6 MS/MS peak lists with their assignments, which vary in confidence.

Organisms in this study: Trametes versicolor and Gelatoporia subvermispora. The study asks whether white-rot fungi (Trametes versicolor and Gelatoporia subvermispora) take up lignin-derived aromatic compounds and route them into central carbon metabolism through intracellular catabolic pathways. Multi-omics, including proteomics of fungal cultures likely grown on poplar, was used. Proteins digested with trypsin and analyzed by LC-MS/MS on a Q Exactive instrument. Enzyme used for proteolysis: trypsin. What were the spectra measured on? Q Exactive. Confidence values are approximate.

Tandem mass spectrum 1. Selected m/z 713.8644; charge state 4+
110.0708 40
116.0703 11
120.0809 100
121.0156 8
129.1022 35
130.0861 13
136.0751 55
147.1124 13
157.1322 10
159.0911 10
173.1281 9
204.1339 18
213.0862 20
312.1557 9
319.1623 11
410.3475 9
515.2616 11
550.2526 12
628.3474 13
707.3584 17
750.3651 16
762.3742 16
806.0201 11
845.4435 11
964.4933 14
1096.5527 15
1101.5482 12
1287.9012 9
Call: YTHLIYSFAITEPDVHTISLSGSDGK as its M+1 isotope
Reliability: strong, 90%
Runners-up: n/a
Assigned peaks:
y1: 147.1124
y2: 204.1339
y3: 319.1623
y6: 550.2526
y8: 750.3651
y10: 964.4933
y11: 1101.5482
b4: 515.2616
b5: 628.3474
b9: 1096.5527
y1-H2O: 129.1022
y1-NH3: 130.0861
y9-H2O: 845.4435
y15-H2O²⁺: 762.3742
int. PD: 213.0862
int. PDV: 312.1557
imm H: 110.0708
imm F: 120.0809
imm Y: 136.0751

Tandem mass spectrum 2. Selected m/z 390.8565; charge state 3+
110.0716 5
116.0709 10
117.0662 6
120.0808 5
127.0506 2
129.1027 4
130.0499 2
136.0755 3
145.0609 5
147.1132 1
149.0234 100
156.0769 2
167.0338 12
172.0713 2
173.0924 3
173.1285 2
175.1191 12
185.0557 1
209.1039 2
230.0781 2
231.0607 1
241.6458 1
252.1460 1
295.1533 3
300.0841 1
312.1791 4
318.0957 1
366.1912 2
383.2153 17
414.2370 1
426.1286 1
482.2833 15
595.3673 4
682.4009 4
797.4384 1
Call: SGNDDSLVAHR
Reliability: very strong, 99%
Runners-up: n/a
Assigned peaks:
y1: 175.1191
y2: 312.1791
y3: 383.2153
y4: 482.2833
y4²⁺: 241.6458
y5: 595.3673
y6: 682.4009
b2: 145.0609
y2-NH3: 295.1533
y3-NH3: 366.1912
b2-H2O: 127.0506
a2: 117.0662
int. DDS-H2O: 300.0841
int. DDS: 318.0957
imm H: 110.0716

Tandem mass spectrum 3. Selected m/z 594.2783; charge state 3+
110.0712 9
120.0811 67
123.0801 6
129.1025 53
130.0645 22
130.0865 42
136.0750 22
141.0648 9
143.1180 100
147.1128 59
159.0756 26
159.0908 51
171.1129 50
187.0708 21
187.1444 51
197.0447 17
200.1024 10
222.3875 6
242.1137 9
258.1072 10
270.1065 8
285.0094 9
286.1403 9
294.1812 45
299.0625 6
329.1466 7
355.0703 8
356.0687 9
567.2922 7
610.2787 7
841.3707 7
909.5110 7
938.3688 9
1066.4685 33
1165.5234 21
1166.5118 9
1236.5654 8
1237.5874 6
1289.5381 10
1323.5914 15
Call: VADATSAVGYEQSWFK with a sodium ion in place of a proton (+21.982 Da); the site is not settled
Reliability: strong, 90%
Runners-up: n/a
Assigned peaks:
y1: 147.1128
y2: 294.1812
y4: 567.2922
y8: 1066.4685
y9: 1165.5234
y10: 1236.5654
y11: 1323.5914
y15²⁺: 841.3707
b2: 171.1129
b3: 286.1403
y1-H2O: 129.1025
y1-NH3: 130.0865
y10-NH3²⁺: 610.2787
a2: 143.1180
int. SA-H2O: 141.0648
int. SA: 159.0756
int. AD: 187.0708
int. ADA: 258.1072
imm F: 120.0811
imm Y: 136.0750
imm W: 159.0908

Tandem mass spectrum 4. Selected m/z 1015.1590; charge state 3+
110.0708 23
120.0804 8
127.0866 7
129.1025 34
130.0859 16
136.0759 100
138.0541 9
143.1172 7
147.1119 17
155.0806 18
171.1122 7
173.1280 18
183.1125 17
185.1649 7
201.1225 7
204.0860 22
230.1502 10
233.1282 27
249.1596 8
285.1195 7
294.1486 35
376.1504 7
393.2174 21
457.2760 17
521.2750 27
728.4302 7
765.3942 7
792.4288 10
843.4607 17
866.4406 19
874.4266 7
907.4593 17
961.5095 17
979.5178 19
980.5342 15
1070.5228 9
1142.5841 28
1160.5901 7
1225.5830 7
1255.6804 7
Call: GVLSAAEHTLYISYSN(+0.98)GAGPYDGTLGAVMK
Reliability: weak, 55%
Runners-up: n/a
Assigned peaks:
y1: 147.1119
b8: 765.3942
b9: 866.4406
b10: 979.5178
b11: 1142.5841
b12: 1255.6804
y1-NH3: 130.0859
y9-NH3: 874.4266
b10-H2O: 961.5095
a2: 129.1025
int. GP-CO: 127.0866
int. LG-CO: 143.1172
int. GP: 155.0806
int. LG: 171.1122
int. LS-CO: 173.1280
int. LS-H2O: 183.1125
int. LS: 201.1225
int. PYD: 376.1504
imm H: 110.0708
imm Y: 136.0759

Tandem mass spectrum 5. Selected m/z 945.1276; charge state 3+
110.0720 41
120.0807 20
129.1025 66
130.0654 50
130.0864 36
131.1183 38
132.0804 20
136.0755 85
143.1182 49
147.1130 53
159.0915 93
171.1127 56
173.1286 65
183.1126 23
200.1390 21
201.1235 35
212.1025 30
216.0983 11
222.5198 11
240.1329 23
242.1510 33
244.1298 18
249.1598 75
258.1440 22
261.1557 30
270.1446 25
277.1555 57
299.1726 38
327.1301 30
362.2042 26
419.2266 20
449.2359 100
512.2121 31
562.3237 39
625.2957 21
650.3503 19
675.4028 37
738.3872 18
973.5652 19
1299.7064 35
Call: LYLATGM(+15.99)YTNSWDPNDGQILISTNK as its M+2 isotope
Reliability: strong, 85%
Runners-up: n/a
Assigned peaks:
y1: 147.1130
y2: 261.1557
y3: 362.2042
y4: 449.2359
y6: 675.4028
y9: 973.5652
y12²⁺: 650.3503
b2: 277.1555
b5: 562.3237
y1-H2O: 129.1025
y1-NH3: 130.0864
y2-NH3: 244.1298
a2: 249.1598
int. IS-CO: 173.1286
int. IS-H2O: 183.1126
int. IS: 201.1235
int. PN: 212.1025
int. TN: 216.0983
int. QI: 242.1510
int. GQI: 299.1726
int. DPN: 327.1301
int. PNDGQ: 512.2121
int. PNDGQI: 625.2957
imm Y: 136.0755
imm W: 159.0915

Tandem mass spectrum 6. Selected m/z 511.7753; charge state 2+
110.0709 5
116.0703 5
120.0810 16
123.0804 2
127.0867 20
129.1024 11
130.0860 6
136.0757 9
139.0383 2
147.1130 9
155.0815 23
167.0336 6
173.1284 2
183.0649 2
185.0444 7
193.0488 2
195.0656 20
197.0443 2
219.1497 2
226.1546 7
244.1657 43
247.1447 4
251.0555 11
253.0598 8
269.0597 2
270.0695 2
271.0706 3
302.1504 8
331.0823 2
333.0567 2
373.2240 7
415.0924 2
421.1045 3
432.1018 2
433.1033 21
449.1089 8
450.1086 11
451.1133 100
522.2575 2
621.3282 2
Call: GPFVVYDPK as its M+1 isotope
Reliability: very strong, 99%
Runners-up: n/a
Assigned peaks:
y1: 147.1130
y2: 244.1657
y4: 522.2575
y5: 621.3282
b2: 155.0815
b3: 302.1504
y1-H2O: 129.1024
y1-NH3: 130.0860
y2-H2O: 226.1546
a2: 127.0867
imm F: 120.0810
imm Y: 136.0757